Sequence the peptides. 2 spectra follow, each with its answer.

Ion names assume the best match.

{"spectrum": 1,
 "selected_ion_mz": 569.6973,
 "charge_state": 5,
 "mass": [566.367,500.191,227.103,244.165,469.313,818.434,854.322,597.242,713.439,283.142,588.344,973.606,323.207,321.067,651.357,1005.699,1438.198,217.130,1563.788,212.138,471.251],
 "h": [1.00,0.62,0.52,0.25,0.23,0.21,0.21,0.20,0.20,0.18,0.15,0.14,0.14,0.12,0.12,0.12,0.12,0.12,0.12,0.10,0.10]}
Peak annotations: 244.165 y2 +PK, 469.313 y4 +PK, 566.367 y5 +P, 713.439 y6 +F, 973.606 y8 +FL, 500.191 b4, 597.242 b5 +P, 854.322 b7 +PC[+57.0215], 227.103 internal-PE, 323.207 internal-PPK
Peptide call: THTC[+57.0215]PPC[+57.0215]PAPELLGGPSVFLFPPKPK
Estimated probability: 90%
Share of listed intensity explained: 70%
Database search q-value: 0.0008
Neutral mass: 2843.450 Da

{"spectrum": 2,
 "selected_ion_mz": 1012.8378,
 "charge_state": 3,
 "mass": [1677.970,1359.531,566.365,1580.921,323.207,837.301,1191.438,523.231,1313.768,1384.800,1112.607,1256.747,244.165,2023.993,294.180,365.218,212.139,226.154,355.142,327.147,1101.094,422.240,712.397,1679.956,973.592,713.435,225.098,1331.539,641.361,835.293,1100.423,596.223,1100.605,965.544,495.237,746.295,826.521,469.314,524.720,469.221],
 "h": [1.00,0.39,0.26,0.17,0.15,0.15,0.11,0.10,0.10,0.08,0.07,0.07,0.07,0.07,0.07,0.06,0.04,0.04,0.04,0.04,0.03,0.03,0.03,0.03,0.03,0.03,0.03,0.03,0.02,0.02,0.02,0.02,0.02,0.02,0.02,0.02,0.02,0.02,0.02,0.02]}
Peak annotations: 244.165 y2 +PK, 469.314 y4 +PK, 566.365 y5 +P, 713.435 y6 +F, 826.521 y7 +L, 973.592 y8 +F, 1256.747 y11 +PSV, 1313.768 y12 +G, 1384.800 y13 +A, 1580.921 y15 +PV, 1677.970 y16 +P, 1100.605 y21++, 837.301 b6, 1191.438 b9 +PPC[+57.0215], 596.223 b9++, 1359.531 b11 +PA, 226.154 y2-H2O, 1331.539 a11, 294.180 internal-PPV, 323.207 internal-PPK, 355.142 internal-C[+57.0215]PP, 365.218 internal-APPV, 422.240 internal-PPVAG, 523.231 internal-PPC[+57.0215]PA
Peptide call: KC[+57.0215]C[+57.0215]VEC[+57.0215]PPC[+57.0215]PAPPVAGPSVFLFPPKPK
Estimated probability: 99%
Share of listed intensity explained: 86%
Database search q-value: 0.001
Neutral mass: 3035.492 Da

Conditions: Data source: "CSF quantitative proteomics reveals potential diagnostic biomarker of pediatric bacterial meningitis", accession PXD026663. Species sampled: Homo sapiens. Digestion: trypsin. Spectra from Q Exactive. Multiply charged fragments may be listed at their singly charged m/z, since the data were charge-deconvoluted.